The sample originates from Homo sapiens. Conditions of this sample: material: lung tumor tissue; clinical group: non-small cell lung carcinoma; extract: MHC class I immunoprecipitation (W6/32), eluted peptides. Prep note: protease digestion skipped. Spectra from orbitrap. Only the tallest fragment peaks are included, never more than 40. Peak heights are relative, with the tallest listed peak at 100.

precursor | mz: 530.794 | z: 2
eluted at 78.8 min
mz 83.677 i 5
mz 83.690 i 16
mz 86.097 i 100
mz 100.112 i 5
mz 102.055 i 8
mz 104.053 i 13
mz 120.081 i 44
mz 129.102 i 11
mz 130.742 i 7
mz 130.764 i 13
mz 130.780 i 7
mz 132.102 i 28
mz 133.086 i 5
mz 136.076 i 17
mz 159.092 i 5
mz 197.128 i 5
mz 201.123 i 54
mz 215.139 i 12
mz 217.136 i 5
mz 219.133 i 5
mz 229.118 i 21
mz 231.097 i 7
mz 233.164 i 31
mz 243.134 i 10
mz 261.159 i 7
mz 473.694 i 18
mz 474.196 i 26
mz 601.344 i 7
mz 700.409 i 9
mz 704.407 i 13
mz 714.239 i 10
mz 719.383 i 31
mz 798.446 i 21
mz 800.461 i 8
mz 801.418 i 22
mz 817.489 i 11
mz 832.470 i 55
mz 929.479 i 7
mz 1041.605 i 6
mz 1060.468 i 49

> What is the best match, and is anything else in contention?
DLLSRVNML - 99%

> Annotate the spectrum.
86.097 is imm L/I; 104.053 is imm M; 132.102 is y1; 201.123 is a2; 229.118 is b2; 719.383 is y6; 798.446 is b7; 832.470 is y7; 929.479 is b8

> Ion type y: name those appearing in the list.
y1, y6 and y7.

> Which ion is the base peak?
The signal at m/z 86.097 is annotated imm L/I: the immonium ion of leucine or isoleucine.

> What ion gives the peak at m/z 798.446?
The signal at m/z 798.446 corresponds to b7, namely the first 7 residues (DLLSRVN), charge 1+.